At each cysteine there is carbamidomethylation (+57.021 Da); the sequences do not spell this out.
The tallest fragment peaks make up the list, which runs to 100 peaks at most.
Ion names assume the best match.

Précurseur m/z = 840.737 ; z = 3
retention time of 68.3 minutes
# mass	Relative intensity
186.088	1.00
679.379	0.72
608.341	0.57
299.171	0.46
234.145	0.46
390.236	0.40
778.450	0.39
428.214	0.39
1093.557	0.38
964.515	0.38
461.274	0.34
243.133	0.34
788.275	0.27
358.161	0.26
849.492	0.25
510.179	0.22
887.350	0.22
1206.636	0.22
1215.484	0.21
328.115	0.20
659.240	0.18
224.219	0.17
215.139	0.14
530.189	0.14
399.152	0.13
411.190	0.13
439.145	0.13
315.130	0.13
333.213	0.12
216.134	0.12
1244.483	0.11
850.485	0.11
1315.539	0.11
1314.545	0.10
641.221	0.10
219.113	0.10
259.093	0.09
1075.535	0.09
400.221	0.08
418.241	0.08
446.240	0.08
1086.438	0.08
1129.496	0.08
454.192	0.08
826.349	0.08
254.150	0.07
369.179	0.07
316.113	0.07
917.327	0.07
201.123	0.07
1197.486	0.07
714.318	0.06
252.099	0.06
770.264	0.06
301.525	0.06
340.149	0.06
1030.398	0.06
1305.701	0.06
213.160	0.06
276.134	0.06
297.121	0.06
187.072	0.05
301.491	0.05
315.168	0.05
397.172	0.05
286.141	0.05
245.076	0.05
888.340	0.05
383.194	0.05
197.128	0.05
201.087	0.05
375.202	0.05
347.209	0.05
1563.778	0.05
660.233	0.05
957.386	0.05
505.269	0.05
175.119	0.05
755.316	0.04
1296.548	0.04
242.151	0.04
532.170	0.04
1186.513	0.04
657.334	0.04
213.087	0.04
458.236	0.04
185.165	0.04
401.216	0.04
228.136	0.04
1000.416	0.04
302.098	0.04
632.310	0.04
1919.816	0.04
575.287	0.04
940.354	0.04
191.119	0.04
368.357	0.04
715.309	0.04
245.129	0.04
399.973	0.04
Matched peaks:
y2 +SK: 234.145
y3 +V: 333.213
y4 +G: 390.236
y5 +A: 461.274
y6 +F: 608.341
y7 +A: 679.379
y8 +V: 778.450
y9 +A: 849.492
y10 +D: 964.515
y11 +E: 1093.557
y12 +L: 1206.636
y13 +V: 1305.701
y15 +EE: 1563.778
b2 +GQ: 186.088
b3 +I: 299.171
b4 +E: 428.214
b7 +PDD: 755.316
b8 +A: 826.349
b9 +M: 957.386
b10 +E: 1086.438
b11 +E: 1215.484
b12 +V: 1314.545
y2-H2O: 216.134
y11-H2O: 1075.535
b4-NH3: 411.190
b9-NH3: 940.354
b11-H2O: 1197.486
b12-H2O: 1296.548
a4: 400.221
internal VL-CO: 185.165
internal DA: 187.072
internal AF-CO: 191.119
internal PD: 213.087
internal VL: 213.160
internal IE-CO: 215.139
internal AF: 219.113
internal AGV: 228.136
internal QI: 242.151
internal IE: 243.133
internal ED: 245.076
internal EE: 259.093
internal FAG: 276.134
internal DAV: 286.141
internal DDA: 302.098
internal AGVS: 315.168
internal EDA: 316.113
internal PDD: 328.115
internal EEV-H2O: 340.149
internal EEV: 358.161
internal FAGV: 375.202
internal PDDA: 399.152
internal PDDAM: 530.189
b12 M+1: 1315.539
Candidate sequences:
* GQIEPDDAMEEVLEDAVAFAGVSK: 99%
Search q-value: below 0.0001

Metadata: The sample was prepared from Streptomyces peucetius subsp. caesius. Peptides were produced with trypsin as the protease. Measured on Q Exactive HF (HCD).